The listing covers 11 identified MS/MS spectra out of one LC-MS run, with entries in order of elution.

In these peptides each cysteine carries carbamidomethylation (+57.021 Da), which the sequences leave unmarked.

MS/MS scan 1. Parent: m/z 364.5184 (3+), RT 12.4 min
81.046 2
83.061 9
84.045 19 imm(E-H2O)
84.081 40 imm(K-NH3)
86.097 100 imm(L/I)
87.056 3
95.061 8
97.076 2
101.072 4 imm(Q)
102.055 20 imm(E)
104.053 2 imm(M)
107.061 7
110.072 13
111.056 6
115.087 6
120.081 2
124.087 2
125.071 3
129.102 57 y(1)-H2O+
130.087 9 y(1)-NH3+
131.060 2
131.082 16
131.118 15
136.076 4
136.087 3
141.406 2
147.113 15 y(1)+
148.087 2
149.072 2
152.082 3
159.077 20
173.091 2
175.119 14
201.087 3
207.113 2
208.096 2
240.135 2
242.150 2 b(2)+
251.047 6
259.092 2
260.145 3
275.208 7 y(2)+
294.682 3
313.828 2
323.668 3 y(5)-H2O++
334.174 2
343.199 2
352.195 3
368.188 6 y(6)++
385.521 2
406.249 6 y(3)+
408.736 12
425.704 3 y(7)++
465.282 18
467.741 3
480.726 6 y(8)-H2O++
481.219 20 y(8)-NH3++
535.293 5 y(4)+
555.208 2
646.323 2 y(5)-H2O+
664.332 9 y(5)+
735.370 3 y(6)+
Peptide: LQDAEEMKK [0.99]
Intensity explained: 61%

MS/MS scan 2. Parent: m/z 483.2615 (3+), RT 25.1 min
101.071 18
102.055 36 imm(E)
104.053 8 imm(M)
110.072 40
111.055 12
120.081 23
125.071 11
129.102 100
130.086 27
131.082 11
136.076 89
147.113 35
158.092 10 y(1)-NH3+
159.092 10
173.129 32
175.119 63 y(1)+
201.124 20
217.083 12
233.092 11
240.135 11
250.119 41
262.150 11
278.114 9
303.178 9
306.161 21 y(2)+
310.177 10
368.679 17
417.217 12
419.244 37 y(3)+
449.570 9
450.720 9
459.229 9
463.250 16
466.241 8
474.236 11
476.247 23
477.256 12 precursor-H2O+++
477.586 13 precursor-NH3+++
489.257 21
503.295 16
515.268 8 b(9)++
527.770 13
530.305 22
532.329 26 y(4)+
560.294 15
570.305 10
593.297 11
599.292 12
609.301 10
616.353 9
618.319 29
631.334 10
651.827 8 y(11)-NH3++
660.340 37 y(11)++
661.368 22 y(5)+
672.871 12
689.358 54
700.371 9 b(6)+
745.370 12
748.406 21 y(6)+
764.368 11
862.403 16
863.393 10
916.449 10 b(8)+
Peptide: KNRETASELLMR [0.99]
Intensity explained: 27%

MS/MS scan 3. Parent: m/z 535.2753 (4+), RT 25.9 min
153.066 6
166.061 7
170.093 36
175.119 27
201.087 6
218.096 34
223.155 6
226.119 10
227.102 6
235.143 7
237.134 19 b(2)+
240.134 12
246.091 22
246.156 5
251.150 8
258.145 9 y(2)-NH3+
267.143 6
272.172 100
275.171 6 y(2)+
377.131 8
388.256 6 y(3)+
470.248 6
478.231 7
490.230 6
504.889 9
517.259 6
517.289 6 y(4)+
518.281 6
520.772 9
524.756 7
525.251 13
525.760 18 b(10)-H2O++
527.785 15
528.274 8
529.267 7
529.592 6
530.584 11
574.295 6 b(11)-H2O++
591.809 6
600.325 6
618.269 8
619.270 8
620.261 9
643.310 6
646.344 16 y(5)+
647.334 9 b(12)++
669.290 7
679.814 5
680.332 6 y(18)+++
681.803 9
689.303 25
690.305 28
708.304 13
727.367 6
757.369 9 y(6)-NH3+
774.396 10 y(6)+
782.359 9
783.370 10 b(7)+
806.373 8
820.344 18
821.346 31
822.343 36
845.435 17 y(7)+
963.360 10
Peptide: VHSESDKAITPQAQEELQK [0.99]
Intensity explained: 18%

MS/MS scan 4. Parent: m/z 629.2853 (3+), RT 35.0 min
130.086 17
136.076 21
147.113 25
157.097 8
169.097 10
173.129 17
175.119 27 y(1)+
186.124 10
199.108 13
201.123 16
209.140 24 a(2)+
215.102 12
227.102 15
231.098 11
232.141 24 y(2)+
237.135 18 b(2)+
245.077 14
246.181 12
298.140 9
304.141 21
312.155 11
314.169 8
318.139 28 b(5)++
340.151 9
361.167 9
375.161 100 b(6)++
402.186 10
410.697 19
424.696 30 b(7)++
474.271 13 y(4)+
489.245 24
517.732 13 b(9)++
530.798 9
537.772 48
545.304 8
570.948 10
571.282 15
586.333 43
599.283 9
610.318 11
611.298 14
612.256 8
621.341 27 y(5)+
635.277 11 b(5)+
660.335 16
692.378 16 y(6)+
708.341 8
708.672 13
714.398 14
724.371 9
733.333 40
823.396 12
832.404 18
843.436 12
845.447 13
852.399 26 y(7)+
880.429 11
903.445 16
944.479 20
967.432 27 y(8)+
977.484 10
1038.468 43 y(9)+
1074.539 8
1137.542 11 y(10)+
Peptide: HVCTHNVADCAFLEGR [0.99]
Intensity explained: 38%

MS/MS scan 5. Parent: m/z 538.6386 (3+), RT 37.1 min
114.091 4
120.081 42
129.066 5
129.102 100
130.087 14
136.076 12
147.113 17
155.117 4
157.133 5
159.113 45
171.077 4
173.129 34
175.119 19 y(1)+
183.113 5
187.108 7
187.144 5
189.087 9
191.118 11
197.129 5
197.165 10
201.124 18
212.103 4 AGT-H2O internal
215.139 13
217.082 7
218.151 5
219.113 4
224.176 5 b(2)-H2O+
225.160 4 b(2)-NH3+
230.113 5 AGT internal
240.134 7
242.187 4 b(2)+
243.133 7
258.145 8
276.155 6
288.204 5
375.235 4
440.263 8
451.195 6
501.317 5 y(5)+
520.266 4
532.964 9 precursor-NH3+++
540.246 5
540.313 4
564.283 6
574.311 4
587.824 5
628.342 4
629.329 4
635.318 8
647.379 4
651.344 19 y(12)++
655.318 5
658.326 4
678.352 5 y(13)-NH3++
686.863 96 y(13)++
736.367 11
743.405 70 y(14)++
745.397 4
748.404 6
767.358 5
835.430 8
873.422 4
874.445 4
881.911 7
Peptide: KLAGTERDLEAIAAR [0.90]
Intensity explained: 31%

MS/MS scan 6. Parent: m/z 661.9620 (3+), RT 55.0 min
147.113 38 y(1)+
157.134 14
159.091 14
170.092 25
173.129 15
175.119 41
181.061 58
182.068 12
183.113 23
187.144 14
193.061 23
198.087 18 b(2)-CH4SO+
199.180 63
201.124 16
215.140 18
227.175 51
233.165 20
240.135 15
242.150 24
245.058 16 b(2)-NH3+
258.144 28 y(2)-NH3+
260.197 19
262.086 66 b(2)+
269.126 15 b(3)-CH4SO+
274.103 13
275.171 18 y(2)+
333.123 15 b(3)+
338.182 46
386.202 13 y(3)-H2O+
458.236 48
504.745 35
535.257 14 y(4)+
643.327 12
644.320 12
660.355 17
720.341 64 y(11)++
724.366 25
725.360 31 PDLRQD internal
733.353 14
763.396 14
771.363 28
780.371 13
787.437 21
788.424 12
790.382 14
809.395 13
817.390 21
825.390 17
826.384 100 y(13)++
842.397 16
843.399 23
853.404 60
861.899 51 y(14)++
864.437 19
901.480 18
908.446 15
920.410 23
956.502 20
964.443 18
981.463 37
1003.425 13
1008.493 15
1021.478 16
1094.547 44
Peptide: NM[Oxidation]APDLRQDFNMMEQK [0.90]
Intensity explained: 29%

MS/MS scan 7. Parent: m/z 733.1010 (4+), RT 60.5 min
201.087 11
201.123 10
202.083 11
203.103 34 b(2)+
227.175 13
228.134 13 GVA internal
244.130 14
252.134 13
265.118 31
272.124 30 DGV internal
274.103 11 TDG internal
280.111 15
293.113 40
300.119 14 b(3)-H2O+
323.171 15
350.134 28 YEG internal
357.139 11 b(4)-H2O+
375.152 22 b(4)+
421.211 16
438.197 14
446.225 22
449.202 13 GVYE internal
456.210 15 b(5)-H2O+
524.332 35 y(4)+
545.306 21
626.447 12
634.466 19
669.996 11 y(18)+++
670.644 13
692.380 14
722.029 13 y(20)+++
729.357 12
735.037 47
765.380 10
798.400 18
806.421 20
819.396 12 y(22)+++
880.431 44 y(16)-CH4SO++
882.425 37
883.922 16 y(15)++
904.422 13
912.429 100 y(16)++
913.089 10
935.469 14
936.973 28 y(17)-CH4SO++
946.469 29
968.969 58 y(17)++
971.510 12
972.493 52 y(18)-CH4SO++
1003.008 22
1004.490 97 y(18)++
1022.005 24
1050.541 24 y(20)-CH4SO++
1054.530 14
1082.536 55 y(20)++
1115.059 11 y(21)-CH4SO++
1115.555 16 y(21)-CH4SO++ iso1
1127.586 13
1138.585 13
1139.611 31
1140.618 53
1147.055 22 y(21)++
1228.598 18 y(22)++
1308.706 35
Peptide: TTDGVYEGVAIGGDRYPGSTFM[Oxidation]DHVLR [0.90]
Intensity explained: 52%

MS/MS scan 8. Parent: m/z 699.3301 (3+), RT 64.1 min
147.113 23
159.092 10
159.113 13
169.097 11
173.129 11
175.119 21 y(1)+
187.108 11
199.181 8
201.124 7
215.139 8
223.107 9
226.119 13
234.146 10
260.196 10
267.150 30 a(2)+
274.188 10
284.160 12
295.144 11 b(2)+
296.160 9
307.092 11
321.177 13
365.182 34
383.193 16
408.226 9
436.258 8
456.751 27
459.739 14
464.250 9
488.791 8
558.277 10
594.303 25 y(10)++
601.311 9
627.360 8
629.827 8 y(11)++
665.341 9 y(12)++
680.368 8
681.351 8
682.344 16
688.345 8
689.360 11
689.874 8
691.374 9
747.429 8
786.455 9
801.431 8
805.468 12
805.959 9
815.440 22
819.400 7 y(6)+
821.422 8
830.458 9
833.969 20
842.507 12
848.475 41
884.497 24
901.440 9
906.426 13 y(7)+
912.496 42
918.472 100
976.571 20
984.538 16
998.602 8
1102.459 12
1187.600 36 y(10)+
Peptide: FFGQDGDAAPALSHYALCR [0.90]
Intensity explained: 17%

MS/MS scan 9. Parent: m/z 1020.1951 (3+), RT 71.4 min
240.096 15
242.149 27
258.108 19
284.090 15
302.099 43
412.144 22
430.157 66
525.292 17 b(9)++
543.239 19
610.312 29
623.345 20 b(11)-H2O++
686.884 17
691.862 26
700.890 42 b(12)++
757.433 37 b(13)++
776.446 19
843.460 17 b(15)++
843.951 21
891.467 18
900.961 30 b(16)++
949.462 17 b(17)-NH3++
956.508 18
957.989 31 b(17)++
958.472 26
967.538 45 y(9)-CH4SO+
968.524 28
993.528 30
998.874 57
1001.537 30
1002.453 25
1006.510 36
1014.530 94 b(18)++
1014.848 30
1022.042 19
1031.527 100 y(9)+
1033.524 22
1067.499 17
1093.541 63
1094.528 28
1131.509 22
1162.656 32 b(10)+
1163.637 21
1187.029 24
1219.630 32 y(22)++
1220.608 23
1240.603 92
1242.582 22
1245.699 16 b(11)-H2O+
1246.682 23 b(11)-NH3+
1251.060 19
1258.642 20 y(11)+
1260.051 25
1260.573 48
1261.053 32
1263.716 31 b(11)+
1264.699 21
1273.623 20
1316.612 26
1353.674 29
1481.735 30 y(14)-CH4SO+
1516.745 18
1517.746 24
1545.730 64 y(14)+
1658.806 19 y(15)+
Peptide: HLDRVDSILLTHIGDDNLPGINSM[Oxidation]LQR [0.90]
Intensity explained: 36%
Another precursor seems to contribute: DGEQIEQEEDDEKYIFSDDSSQLTIK (3+), giving b(3)+ 302.099, b(4)+ 430.157, b(5)+ 543.239, y(9)+ 1006.510, y(10)+ 1093.541, y(11)+ 1240.603

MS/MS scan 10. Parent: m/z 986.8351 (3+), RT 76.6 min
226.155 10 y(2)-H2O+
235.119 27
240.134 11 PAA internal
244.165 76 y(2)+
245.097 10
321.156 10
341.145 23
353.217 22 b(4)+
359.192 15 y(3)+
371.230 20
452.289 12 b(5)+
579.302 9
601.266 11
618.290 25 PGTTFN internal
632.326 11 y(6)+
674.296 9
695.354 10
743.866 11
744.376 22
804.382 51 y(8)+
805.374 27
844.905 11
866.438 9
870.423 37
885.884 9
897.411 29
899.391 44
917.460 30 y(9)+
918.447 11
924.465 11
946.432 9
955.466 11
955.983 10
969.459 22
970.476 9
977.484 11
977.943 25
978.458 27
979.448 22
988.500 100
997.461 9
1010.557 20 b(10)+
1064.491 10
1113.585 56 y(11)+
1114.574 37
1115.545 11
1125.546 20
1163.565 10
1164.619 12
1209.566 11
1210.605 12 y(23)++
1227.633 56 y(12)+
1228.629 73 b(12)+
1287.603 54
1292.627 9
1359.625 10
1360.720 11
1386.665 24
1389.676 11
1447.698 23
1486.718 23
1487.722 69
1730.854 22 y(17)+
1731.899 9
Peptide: LPAAVSTLQEM[Oxidation]APGTTFNPVIGDSSVDPK [0.90]
Intensity explained: 34%

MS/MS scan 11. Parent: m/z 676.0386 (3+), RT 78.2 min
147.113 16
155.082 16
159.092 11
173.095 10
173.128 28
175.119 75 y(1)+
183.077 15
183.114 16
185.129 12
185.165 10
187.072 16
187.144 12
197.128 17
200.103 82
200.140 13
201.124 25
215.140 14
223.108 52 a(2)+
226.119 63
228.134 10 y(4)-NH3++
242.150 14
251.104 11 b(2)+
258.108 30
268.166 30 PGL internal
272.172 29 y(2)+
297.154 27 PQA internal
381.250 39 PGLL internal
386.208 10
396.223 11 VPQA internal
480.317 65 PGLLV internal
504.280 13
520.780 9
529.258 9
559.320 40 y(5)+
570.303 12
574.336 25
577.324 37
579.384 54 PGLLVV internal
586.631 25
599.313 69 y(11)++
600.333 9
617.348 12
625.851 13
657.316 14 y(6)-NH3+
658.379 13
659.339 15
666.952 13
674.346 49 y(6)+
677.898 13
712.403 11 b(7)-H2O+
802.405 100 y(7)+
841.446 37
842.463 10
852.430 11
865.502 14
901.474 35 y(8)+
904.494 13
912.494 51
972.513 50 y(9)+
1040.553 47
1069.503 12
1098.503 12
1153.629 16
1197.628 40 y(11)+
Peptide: SYPGLLVVPQAVQDSSLPR [0.99]
Intensity explained: 48%

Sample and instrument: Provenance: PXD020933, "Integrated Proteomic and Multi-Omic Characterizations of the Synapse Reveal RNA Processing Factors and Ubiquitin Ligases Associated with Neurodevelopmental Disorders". Species listed for the study: Homo sapiens and Mus musculus. Peptides were produced with trypsin as the protease. Spectra from Q Exactive, fragmentation method HCD.